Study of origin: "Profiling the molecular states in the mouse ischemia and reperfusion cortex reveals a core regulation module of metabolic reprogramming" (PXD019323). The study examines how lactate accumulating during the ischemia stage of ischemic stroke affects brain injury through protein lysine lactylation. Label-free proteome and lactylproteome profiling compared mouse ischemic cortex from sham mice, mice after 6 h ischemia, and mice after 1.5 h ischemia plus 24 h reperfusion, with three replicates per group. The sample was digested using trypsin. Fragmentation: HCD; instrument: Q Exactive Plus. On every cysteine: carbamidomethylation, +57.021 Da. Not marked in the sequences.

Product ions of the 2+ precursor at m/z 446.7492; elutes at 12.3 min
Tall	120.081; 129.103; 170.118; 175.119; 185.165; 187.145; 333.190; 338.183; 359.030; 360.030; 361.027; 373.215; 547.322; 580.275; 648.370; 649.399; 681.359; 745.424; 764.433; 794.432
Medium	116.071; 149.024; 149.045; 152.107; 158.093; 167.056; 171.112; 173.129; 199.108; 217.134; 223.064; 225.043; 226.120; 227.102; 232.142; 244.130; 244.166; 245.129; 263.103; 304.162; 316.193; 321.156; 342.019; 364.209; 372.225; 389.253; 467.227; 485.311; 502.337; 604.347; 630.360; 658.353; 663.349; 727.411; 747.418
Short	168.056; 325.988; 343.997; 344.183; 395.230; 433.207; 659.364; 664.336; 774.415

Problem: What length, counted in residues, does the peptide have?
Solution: It has 7 residues.

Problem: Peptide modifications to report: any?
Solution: Yes. What should be reported: hydroxyisobutyrylation on K4.

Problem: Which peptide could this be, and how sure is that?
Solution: FPTK(hib)TGR
Est. probability: 90%

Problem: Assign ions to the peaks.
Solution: immonium F = 120.081 | y(1)-17 = 158.093 | y(1) = 175.119 | a(2) = 217.134 | y(2) = 232.142 | b(2) = 245.129 | y(3) = 333.190 | y(6)-18^2+ = 364.209 | y(6)^2+ = 373.215 | y(4) = 547.322 | y(5)-18 = 630.360 | y(5) = 648.370 | y(6)-18 = 727.411 | y(6) = 745.424

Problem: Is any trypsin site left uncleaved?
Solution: No site was missed.

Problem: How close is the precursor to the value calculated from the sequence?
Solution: Calc. m/z 446.7480, error +2.7 ppm.